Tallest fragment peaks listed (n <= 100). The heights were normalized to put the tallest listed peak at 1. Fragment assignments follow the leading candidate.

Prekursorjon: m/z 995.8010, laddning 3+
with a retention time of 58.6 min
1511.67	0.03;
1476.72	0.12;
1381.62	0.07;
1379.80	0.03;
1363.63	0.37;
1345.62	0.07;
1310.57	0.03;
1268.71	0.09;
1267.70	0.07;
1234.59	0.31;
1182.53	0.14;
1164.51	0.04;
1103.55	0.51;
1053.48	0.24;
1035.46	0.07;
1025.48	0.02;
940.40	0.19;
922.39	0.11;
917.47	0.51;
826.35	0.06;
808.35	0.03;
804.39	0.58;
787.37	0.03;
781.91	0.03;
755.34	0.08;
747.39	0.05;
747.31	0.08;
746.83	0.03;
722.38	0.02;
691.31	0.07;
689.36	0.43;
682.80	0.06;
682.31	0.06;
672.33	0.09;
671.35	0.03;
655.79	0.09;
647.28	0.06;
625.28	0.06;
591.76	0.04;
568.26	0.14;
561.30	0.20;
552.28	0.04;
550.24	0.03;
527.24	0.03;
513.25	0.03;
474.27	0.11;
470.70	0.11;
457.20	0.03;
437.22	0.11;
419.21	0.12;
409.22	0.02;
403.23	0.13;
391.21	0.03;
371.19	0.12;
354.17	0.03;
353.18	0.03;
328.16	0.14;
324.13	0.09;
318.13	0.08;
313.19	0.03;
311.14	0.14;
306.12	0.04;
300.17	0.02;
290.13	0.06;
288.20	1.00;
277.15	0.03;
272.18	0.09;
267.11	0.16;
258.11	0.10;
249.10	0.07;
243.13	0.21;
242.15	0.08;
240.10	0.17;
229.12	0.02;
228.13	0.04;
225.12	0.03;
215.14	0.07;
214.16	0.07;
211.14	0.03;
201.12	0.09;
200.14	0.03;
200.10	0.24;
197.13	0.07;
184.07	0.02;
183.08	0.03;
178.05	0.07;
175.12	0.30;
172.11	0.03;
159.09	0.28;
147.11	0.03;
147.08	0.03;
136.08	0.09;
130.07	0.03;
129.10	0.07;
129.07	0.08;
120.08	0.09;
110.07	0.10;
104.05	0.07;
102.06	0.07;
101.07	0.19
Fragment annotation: 175.12 = y1 +R, 288.20 = y2 +L, 403.23 = y3 +D, 474.27 = y4 +A, 561.30 = y5 +S, 689.36 = y6 +Q, 804.39 = y7 +D, 917.47 = y8 +I, 1103.55 = y9 +W, 552.28 = y9 2+, 1234.59 = y10 +M, 1363.63 = y11 +E, 1476.72 = y12 +I, 267.11 = b2 +EH, 324.13 = b3 +G, 437.22 = b4 +L, 568.26 = b5 +M, 625.28 = b6 +G, 826.35 = b8 +SN, 940.40 = b9 +N, 470.70 = b9 2+, 1053.48 = b10 +I, 527.24 = b10 2+, 1182.53 = b11 +E, 591.76 = b11 2+, 1310.57 = b12 +Q, 655.79 = b12 2+, 1381.62 = b13 +A, 691.31 = b13 2+, 755.34 = b14 2+ +Q, 671.35 = y6-H2O, 672.33 = y6-NH3, 787.37 = y7-NH3, 1345.62 = y11-H2O, 249.10 = b2-H2O, 306.12 = b3-H2O, 419.21 = b4-H2O, 550.24 = b5-H2O, 808.35 = b8-H2O, 922.39 = b9-H2O, 1035.46 = b10-H2O, 1164.51 = b11-H2O, 647.28 = b12-NH3 2+, 682.80 = b13-NH3 2+, 746.83 = b14-NH3 2+, 102.06 = a1, 409.22 = a4, 1025.48 = a10, 172.11 = QA-CO internal, 200.10 = QA internal, 200.14 = NI-CO internal, 201.12 = ID-CO internal, 214.16 = QI-CO internal, 215.14 = IE-CO internal, 225.12 = IE-H2O internal, 228.13 = NI internal, 229.12 = ID internal, 240.10 = EQ-H2O internal, 242.15 = QI internal, 243.13 = IE internal, 258.11 = EQ internal, 272.18 = WI-CO internal, 290.13 = MW-CO internal, 300.17 = WI internal, 313.19 = AQI internal, 318.13 = MW internal, 328.16 = QAQ internal, 353.18 = IEQ-H2O internal, 371.19 = IEQ internal, 457.20 = EQAQ internal, 101.07 = imm(Q), 104.05 = imm(M), 110.07 = imm(H), 159.09 = imm(W)
Shortlist:
#1 EHGLMGSNNIEQAQIEMWIDQSADLR - 99%
Modified residues: none
Chemical formula: C125H197N37O44S2
Calculated mass: 2984.3757 Da
Error: +1.8 ppm
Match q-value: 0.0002
Precursor neutral mass: 2984.381 Da
Order not fixed by the main ion series: E1-H2, S7-N8

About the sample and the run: Species: Macrostomum lignano. Proteins were subjected to digestion with trypsin. MS instrument: Q Exactive | fragmentation: HCD.